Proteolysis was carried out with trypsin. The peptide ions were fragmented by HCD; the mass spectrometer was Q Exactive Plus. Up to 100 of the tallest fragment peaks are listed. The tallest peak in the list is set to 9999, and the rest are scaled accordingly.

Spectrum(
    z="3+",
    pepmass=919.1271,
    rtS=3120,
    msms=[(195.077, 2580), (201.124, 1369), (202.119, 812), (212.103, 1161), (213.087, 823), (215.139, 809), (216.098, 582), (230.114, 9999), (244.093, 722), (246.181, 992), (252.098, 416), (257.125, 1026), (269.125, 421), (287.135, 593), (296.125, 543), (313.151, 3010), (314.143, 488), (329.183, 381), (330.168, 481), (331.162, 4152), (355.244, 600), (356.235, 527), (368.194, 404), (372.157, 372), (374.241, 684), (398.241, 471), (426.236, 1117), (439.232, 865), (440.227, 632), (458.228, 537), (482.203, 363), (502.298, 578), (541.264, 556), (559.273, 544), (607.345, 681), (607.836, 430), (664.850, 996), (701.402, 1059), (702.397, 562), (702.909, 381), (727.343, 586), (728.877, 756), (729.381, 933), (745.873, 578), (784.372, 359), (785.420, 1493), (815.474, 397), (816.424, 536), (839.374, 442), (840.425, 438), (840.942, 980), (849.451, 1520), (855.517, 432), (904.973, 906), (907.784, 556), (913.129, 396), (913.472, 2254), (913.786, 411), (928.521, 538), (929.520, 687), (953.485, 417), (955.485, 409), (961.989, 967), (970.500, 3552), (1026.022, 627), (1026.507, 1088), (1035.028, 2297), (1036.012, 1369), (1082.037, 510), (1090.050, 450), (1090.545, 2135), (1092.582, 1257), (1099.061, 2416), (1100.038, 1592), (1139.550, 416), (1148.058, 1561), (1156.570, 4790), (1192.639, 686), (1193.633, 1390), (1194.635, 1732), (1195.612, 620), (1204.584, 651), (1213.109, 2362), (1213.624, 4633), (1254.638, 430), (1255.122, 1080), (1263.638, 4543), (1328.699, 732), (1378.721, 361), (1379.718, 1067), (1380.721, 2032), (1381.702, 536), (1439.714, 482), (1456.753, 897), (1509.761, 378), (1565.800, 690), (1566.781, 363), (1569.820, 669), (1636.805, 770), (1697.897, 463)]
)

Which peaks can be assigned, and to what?
m/z 246.18: y2 +VK
m/z 374.24: y3 +Q
m/z 502.30: y4 +Q
m/z 701.40: y6 +AQ
m/z 816.42: y7 +D
m/z 607.35: y10(2+) +QLR
m/z 1328.70: y11 +D
m/z 664.85: y11(2+)
m/z 1456.75: y12 +Q
m/z 728.88: y12(2+)
m/z 1569.82: y13 +L
m/z 785.42: y13(2+)
m/z 1697.90: y14 +Q
m/z 849.45: y14(2+)
m/z 913.47: y15(2+) +Q
m/z 970.50: y16(2+) +N
m/z 1035.03: y17(2+) +E
m/z 1099.06: y18(2+) +Q
m/z 1156.57: y19(2+) +D
m/z 1213.11: y20(2+) +L
m/z 1263.64: y21(2+) +T
m/z 230.11: b2 +TQ
m/z 331.16: b3 +T
m/z 559.27: b5 +LD
m/z 955.49: y8-17
m/z 1439.71: y12-17
m/z 840.94: y14-17(2+)
m/z 904.97: y15-17(2+)
m/z 961.99: y16-17(2+)
m/z 1026.02: y17-18(2+)
m/z 1026.51: y17-17(2+)
m/z 1090.05: y18-18(2+)
m/z 1090.55: y18-17(2+)
m/z 1148.06: y19-17(2+)
m/z 1204.58: y20-17(2+)
m/z 1254.64: y21-18(2+)
m/z 1255.12: y21-17(2+)
m/z 212.10: b2-18
m/z 213.09: b2-17
m/z 313.15: b3-18
m/z 426.24: b4-18
m/z 541.26: b5-18
m/z 202.12: a2
m/z 913.13: precursor-18(3+)
m/z 215.14: int(TL)
m/z 216.10: int(DQ-28)
m/z 244.09: int(DQ)
m/z 257.13: int(QQ)
m/z 330.17: int(TLD)
m/z 458.23: int(QTLD)
m/z 729.38: y12(2+) isotope

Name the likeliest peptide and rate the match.
1. TQTLDQENQQLQDQLRDAQQQVK - confident, 99%

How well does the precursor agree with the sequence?
The calculated m/z equals 919.1250; accordingly, the error equals +2.3 ppm.

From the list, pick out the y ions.
y2, y3, y4, y6, y7, y10, y11, y12, y13, y14, y15, y16, y17, y18, y19, y20 and y21.